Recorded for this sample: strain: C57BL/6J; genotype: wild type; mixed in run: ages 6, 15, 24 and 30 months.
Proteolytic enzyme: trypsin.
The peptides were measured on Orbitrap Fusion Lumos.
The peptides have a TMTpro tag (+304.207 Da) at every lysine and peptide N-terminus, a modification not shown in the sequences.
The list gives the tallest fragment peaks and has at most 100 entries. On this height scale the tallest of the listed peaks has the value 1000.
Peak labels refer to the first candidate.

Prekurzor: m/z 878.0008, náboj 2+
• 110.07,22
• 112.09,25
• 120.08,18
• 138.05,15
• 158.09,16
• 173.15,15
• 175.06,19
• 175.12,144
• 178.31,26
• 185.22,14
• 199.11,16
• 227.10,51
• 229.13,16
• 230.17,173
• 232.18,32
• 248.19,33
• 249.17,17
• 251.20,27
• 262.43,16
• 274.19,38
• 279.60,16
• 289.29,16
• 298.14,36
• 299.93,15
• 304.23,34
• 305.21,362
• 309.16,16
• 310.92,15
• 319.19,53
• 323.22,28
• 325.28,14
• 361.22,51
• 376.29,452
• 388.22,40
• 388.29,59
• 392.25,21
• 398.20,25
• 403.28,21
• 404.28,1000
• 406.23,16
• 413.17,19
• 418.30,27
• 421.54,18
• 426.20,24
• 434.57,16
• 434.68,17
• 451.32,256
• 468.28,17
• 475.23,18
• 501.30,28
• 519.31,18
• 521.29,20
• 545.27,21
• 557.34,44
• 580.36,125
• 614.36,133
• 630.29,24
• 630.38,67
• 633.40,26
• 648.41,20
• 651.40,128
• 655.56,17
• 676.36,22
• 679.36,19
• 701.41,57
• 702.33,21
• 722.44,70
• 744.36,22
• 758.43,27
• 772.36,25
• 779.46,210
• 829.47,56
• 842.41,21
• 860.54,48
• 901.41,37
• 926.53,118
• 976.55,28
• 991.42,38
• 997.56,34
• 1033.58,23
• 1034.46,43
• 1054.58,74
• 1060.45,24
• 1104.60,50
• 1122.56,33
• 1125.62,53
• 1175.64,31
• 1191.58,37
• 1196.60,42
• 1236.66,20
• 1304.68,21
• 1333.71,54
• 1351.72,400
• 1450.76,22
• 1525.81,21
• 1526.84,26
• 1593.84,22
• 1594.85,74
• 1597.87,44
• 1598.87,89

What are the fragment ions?
120.08 = Imm-F | 199.11 = internal PE-28 | 227.10 = internal PE | 298.14 = internal PEA | 305.21 = whole tag | 376.29 = a1 | 404.28 = b1 | 426.20 = internal PEAGA | 451.32 = y1 | 580.36 = y2 | 630.38 = b3 | 651.40 = y3 | 676.36 = y11^2+ | 701.41 = b4 | 722.44 = y4 | 758.43 = b5 | 779.46 = y5 | 829.47 = b6 | 926.53 = y6 | 976.55 = b7 | 997.56 = y7 | 1054.58 = y8 | 1104.60 = b9 | 1125.62 = y9 | 1175.64 = b10 | 1236.66 = y10-18 | 1304.68 = b11 | 1333.71 = y11-18 | 1351.72 = y11

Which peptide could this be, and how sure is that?
VPEAGAFGAAEK
Assignment confidence: 0.99

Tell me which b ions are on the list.
b1, b3, b4, b5, b6, b7, b9, b10 and b11.